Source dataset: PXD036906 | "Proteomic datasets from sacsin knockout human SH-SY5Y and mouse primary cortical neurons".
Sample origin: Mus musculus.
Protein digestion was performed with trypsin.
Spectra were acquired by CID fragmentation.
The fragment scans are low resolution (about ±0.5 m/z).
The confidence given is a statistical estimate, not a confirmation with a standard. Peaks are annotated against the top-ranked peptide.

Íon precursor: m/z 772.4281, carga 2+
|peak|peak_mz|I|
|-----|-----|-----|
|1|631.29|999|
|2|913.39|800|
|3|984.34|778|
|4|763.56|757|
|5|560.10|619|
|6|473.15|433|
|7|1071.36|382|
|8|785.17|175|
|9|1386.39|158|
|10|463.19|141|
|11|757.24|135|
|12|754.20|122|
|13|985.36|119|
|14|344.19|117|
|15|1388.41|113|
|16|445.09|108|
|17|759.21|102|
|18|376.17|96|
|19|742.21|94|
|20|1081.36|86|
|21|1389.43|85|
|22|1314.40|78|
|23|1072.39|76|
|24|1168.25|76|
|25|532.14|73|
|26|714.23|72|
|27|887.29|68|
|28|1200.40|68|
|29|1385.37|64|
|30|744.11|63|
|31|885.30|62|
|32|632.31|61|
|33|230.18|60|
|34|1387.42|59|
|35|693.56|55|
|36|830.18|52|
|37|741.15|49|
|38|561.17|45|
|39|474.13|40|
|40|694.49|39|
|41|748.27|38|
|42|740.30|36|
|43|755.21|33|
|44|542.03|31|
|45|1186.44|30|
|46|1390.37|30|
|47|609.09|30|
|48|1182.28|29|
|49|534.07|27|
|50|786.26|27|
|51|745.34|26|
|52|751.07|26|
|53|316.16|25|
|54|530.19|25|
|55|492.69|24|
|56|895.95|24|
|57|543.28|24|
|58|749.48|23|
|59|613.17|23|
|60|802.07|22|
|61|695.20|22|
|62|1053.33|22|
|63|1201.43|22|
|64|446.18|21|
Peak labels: y1 +K[TMT6plex] at 376.17; y2 +S at 463.19; y3 +A at 534.07; y4 +P at 631.29; y5 +Q at 759.21; y6 +A at 830.18; y7 +G at 887.29; y8 +P at 984.34; y8 2+ at 492.69; y9 +S at 1071.36; y10 +E at 1200.40; b1 +[TMT6plex]-N at 344.19; b2 +E at 473.15; b3 +S at 560.10; b5 +PG at 714.23; b6 +A at 785.17; b7 +Q at 913.39; b9 +PA at 1081.36; b10 +S at 1168.25; y4-H2O at 613.17; y5-H2O at 741.15; y5-NH3 at 742.21; b3-H2O at 542.03; a1 at 316.16; a2 at 445.09; a3 at 532.14; a6 at 757.24; a7 at 885.30; precursor-H2O 2+ at 763.56; b2 iso1 at 474.13; b3 iso1 at 561.17; y4 iso1 at 632.31; b6 iso1 at 786.26; y8 iso1 at 985.36; y9 iso1 at 1072.39; y10 iso1 at 1201.43
Sequences that fit: {"[TMT6plex]-NESPGAQPASK[TMT6plex]": "99%"}
Theoretical neutral mass: 1542.8408 Da | Explained intensity: 84% | Bond coverage: 10 of 10 | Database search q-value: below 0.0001 | Protein match: Regulator of G-protein signaling 3 (Rgs3, Q9DC04) | Protein positions: 810-820